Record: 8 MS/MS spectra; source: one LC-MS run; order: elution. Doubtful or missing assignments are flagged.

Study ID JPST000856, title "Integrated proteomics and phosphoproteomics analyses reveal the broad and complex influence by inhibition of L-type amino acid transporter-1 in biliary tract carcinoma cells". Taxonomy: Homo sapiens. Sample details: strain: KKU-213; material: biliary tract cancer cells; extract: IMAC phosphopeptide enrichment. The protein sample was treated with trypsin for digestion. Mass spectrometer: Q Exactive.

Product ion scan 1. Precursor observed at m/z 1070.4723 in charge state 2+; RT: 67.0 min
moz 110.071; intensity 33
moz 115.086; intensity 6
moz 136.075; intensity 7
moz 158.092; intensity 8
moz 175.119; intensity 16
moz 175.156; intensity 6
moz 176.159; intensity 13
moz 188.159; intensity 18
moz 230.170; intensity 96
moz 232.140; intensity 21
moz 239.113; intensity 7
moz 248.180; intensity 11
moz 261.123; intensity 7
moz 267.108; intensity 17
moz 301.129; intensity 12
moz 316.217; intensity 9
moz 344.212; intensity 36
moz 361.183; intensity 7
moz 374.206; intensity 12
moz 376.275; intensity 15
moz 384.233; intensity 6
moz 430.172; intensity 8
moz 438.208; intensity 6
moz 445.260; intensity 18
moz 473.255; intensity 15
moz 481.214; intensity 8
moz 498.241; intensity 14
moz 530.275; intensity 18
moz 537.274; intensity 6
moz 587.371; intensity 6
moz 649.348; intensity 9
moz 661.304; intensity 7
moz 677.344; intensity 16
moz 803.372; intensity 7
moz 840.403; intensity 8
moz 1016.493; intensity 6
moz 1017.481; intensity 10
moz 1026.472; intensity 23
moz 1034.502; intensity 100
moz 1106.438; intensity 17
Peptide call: [+229.1629]-NEGFY[+79.9663]ADPYLYHEGR
P(correct): 99%
Also possible: none found
Chemical formula: C92[13C]4H132N22[15N]O31P; Bond coverage: 10 of 14
Assigned peaks: 110.071 (H immonium), 136.075 (Y immonium), 158.092 (y1-NH3), 175.119 (y1), 230.170 (cleaved tag), 232.140 (y2), 239.113 (int. HE-CO), 261.123 (int. PY), 267.108 (int. HE), 301.129 (int. YH), 316.217 (a1), 344.212 (b1), 361.183 (y3), 374.206 (int. PYL), 430.172 (int. YHE), 445.260 (a2), 473.255 (b2), 481.214 (y4-NH3), 498.241 (y4), 530.275 (b3), 649.348 (a4), 661.304 (y5), 677.344 (b4), 803.372 (int. PYLYHE), 1016.493 (y8-H2O), 1017.481 (y8-NH3), 1034.502 (y8), 1106.438 (b7)

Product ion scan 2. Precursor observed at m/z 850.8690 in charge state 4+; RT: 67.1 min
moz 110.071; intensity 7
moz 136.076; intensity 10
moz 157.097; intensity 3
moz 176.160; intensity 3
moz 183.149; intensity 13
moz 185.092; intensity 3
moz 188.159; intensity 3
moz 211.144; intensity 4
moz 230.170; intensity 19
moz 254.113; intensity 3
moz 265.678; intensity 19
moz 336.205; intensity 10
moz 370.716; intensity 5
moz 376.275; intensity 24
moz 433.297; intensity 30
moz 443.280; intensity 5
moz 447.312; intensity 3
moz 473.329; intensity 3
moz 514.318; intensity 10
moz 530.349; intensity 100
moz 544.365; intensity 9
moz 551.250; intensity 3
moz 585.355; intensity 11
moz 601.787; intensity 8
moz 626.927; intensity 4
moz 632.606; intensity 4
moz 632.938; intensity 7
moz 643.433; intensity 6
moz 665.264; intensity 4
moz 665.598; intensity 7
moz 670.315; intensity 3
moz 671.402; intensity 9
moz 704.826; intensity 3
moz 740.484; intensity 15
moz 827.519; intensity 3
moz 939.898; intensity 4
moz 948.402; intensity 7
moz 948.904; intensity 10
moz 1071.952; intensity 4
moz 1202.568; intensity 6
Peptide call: [+229.1629]-GRLDS[+79.9663]SEMDHS[+79.9663]ENEDYTMSSPLPGK[+229.1629]
P(correct): 25%
Also possible: [+229.1629]-GRLDS[+79.9663]SEMDHSENEDYTMS[+79.9663]SPLPGK[+229.1629] (confidence 15%); [+229.1629]-GRLDS[+79.9663]SEMDHSENEDYT[+79.9663]MSSPLPGK[+229.1629] (confidence 15%); [+229.1629]-GRLDS[+79.9663]SEMDHSENEDY[+79.9663]TMSSPLPGK[+229.1629] (confidence 15%)
Same sequence; the site is what is uncertain.
Assigned peaks (first sequence): 110.071 (H immonium), 136.076 (Y immonium), 157.097 (int. SP-CO), 183.149 (int. PL-CO), 185.092 (int. SP), 211.144 (int. PL), 230.170 (cleaved tag), 265.678 (y3++), 336.205 (b4++), 370.716 (b5-H3PO4++), 376.275 (y1), 433.297 (y2), 530.349 (y3), 601.787 (b9-H3PO4++), 643.433 (y4), 670.315 (b10-H3PO4++), 671.402 (b4), 740.484 (y5), 827.519 (y6), 1202.568 (b9-H3PO4)

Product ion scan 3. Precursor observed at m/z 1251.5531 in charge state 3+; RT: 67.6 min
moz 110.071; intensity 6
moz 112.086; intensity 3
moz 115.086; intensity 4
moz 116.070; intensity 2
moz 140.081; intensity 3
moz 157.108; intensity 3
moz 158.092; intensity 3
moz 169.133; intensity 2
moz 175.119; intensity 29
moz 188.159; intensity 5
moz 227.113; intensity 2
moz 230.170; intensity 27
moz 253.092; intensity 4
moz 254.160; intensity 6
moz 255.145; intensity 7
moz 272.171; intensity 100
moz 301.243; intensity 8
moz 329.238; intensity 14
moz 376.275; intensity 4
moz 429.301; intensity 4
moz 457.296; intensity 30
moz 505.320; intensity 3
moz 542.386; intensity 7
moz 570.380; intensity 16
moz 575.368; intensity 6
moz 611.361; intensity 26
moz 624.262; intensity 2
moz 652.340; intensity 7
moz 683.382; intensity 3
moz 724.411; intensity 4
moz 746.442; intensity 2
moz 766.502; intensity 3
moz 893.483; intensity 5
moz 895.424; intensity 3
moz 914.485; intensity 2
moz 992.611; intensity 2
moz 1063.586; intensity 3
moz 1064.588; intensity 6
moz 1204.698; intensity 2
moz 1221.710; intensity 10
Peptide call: [+229.1629]-VQIPVSRPDPEPVS[+79.9663]DNEEDS[+79.9663]YDEEIHDPR
P(correct): 55%
Also possible: [+229.1629]-VQIPVSRPDPEPVS[+79.9663]DNEEDSY[+79.9663]DEEIHDPR (confidence 30%); [+229.1629]-VQIPVSRPDPEPVSDNEEDS[+79.9663]Y[+79.9663]DEEIHDPR (confidence 5%)
Same sequence; the site is what is uncertain.
Assigned peaks (first sequence): 110.071 (H immonium), 112.086 (R-NH3 immonium), 157.108 (y1-H2O), 158.092 (y1-NH3), 175.119 (y1), 230.170 (cleaved tag), 253.092 (int. HD), 254.160 (y2-H2O), 255.145 (y2-NH3), 272.171 (y2), 301.243 (a1), 329.238 (b1), 429.301 (a2), 457.296 (b2), 505.320 (b7++), 542.386 (a3), 570.380 (b3), 611.361 (b9++), 652.340 (int. PVSRPD), 724.411 (b11++), 766.502 (b5), 895.424 (y7), 914.485 (b15-H3PO4++), 992.611 (b7-NH3), 1221.710 (b9)

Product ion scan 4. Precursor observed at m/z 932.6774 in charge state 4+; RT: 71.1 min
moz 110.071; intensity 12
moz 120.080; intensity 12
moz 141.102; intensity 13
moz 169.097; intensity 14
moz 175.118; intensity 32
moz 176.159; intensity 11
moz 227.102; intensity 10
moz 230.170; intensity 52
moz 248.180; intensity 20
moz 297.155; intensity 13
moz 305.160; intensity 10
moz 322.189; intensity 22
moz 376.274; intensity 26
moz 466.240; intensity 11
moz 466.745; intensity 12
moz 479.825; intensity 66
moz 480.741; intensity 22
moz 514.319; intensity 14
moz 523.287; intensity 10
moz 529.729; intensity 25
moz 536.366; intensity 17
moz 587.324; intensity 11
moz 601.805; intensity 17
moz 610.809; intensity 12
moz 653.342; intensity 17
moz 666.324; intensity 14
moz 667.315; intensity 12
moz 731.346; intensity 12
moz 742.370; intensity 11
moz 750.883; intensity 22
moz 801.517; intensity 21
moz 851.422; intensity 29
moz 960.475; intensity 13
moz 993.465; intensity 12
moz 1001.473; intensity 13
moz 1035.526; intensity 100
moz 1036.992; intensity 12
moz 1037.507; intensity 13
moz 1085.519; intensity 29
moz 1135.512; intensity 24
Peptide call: [+229.1629]-RSS[+79.9663]TMGELEEEPAQGDSNPPRDPGVEMTVFR
P(correct): 35%
Also possible: [+229.1629]-RS[+79.9663]STMGELEEEPAQGDSNPPRDPGVEMTVFR (confidence 30%); [+229.1629]-RSST[+79.9663]MGELEEEPAQGDSNPPRDPGVEMTVFR (confidence 20%)
Same sequence; the site is what is uncertain.
Assigned peaks (first sequence): 120.080 (F immonium), 141.102 (int. PA-CO), 169.097 (int. PA), 175.118 (y1), 227.102 (int. EP), 230.170 (cleaved tag), 297.155 (int. PAQ), 305.160 (y2-NH3), 322.189 (y2), 466.240 (int. PPRD), 480.741 (b7-H3PO4++), 529.729 (b7++), 601.805 (b9-H3PO4++), 653.342 (y5), 666.324 (b10-H3PO4++), 742.370 (y13-NH3++), 750.883 (y13++), 851.422 (y15++), 960.475 (b7-H3PO4), 1001.473 (y18++), 1035.526 (y9), 1036.992 (y19++), 1085.519 (y20++)

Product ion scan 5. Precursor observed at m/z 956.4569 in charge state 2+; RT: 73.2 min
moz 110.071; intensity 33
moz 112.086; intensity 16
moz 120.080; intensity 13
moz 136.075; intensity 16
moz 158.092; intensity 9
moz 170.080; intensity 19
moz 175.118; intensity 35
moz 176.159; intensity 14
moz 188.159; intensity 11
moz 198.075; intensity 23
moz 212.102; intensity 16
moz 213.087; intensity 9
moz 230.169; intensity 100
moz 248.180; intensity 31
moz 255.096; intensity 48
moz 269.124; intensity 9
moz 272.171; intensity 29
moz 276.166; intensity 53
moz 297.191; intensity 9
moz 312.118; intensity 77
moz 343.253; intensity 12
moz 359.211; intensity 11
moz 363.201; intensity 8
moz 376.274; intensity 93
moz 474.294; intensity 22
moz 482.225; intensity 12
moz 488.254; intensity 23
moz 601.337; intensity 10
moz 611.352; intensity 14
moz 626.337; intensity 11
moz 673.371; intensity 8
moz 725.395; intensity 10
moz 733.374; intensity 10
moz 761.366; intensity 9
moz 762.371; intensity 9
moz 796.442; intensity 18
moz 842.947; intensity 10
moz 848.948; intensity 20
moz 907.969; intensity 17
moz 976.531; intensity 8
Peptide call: [+229.1629]-EELC[+57.0215]PGNLS[+79.9663]LVDTR
P(correct): 90%
Also possible: none found
Chemical formula: C74[13C]4H132N20[15N]O30PS; Bond coverage: 6 of 13
Assigned peaks: 112.086 (R-NH3 immonium), 158.092 (y1-NH3), 175.118 (y1), 230.169 (cleaved tag), 276.166 (y2), 359.211 (b1), 488.254 (b2), 601.337 (b3), 733.374 (a4), 761.366 (b4)

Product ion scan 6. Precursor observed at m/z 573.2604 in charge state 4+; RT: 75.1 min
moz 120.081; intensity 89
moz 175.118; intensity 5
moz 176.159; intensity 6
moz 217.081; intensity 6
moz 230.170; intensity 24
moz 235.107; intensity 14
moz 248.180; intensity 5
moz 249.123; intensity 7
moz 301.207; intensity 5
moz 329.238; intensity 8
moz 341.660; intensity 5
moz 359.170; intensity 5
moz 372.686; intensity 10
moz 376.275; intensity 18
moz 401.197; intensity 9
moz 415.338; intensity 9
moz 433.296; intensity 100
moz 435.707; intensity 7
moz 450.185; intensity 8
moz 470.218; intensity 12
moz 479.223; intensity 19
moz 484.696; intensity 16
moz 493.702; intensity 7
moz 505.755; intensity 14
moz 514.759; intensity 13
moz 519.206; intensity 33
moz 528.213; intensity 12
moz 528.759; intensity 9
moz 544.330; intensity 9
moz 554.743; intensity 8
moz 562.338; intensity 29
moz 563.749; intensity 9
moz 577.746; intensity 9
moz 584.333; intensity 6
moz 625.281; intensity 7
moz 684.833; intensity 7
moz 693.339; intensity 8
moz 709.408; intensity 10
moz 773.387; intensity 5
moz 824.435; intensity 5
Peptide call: [+229.1629]-RES[+79.9663]C[+57.0215]GS[+79.9663]SVLTDFEGK[+229.1629]
P(correct): 75%
Also possible: [+229.1629]-RES[+79.9663]C[+57.0215]GSS[+79.9663]VLTDFEGK[+229.1629] (confidence 25%)
Same sequence; the site is what is uncertain.
Assigned peaks (first sequence): 120.081 (F immonium), 217.081 (int. TD), 230.170 (cleaved tag), 341.660 (b3++), 372.686 (b4-H3PO4++), 376.275 (y1), 401.197 (b5-H3PO4++), 433.296 (y2), 450.185 (b5++), 484.696 (b6-H3PO4++), 528.213 (b7-H3PO4++), 544.330 (y3-H2O), 562.338 (y3), 577.746 (b8-H3PO4++), 584.333 (b3-H3PO4), 709.408 (y4), 824.435 (y5)

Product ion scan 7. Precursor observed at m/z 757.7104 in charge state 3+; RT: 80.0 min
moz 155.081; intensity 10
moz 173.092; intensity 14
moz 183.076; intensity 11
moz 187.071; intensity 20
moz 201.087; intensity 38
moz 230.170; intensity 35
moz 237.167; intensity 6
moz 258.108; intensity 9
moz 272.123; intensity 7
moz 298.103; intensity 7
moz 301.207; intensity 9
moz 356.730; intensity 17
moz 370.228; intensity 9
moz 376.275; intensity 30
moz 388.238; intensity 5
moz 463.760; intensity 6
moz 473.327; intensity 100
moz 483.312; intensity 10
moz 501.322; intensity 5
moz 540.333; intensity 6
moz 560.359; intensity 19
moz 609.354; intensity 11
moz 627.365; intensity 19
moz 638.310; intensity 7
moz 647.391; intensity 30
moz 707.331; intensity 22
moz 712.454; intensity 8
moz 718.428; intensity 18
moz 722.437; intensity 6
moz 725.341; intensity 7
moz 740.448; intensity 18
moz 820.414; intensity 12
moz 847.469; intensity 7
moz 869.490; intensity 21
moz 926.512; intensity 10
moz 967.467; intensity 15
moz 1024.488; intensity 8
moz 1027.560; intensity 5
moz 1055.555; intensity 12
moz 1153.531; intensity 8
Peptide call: [+229.1629]-AS[+79.9663]LGSLEGEAEAEASSPK[+229.1629]
P(correct): 99%
Also possible: none found
Chemical formula: C87[13C]8H158N21[15N]2O38P; Bond coverage: 12 of 17
Assigned peaks: 173.092 (int. EA-CO), 183.076 (int. EA-H2O), 187.071 (int. EG), 201.087 (int. EA), 230.170 (cleaved tag), 237.167 (y2++), 258.108 (int. GEA), 272.123 (int. AEA), 301.207 (b1), 370.228 (b2-H3PO4), 376.275 (y1), 473.327 (y2), 483.312 (b3-H3PO4), 540.333 (b4-H3PO4), 560.359 (y3), 627.365 (b5-H3PO4), 638.310 (b4), 647.391 (y4), 707.331 (b5-H2O), 718.428 (y5), 725.341 (b5), 740.448 (b6-H3PO4), 820.414 (b6-H2O), 847.469 (y6), 869.490 (b7-H3PO4), 926.512 (b8-H3PO4), 967.467 (b7), 1024.488 (b8), 1055.555 (b9-H3PO4), 1153.531 (b9)

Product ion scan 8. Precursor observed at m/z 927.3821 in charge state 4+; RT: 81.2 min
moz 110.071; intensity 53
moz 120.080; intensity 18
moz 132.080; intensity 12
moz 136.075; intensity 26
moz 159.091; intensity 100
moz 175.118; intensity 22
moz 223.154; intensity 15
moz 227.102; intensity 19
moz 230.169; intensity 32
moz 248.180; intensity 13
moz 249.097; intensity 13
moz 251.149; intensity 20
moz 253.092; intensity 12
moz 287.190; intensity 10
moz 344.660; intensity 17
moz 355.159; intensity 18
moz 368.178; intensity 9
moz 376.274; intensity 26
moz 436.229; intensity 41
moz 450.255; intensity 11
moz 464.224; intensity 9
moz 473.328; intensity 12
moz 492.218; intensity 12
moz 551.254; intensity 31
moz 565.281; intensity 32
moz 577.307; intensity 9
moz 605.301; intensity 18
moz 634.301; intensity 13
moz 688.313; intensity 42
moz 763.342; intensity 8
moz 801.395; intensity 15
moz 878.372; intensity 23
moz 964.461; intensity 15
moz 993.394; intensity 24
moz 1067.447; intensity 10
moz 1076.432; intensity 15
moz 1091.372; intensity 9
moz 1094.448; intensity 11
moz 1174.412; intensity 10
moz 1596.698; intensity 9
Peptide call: [+229.1629]-GYDS[+79.9663]EDDTWEPEQHLVNC[+57.0215]EEYIHDFNR
P(correct): 90%
Also possible: none found
Chemical formula: C154[13C]4H222N40[15N]O59PS; Bond coverage: 10 of 26
Assigned peaks: 110.071 (H immonium), 120.080 (F immonium), 136.075 (Y immonium), 159.091 (W immonium), 175.118 (y1), 223.154 (int. HL-CO), 227.102 (int. EP), 230.169 (cleaved tag), 251.149 (int. HL), 253.092 (int. HD), 287.190 (b1), 344.660 (y5++), 355.159 (int. PEQ), 436.229 (y3), 450.255 (b2), 492.218 (int. PEQH), 551.254 (y4), 565.281 (b3), 605.301 (int. PEQHL), 634.301 (b4-H3PO4), 688.313 (y5), 763.342 (b5-H3PO4), 801.395 (y6), 878.372 (b6-H3PO4), 964.461 (y7), 993.394 (b7-H3PO4), 1091.372 (b7), 1094.448 (b8-H3PO4), 1174.412 (b8-H2O)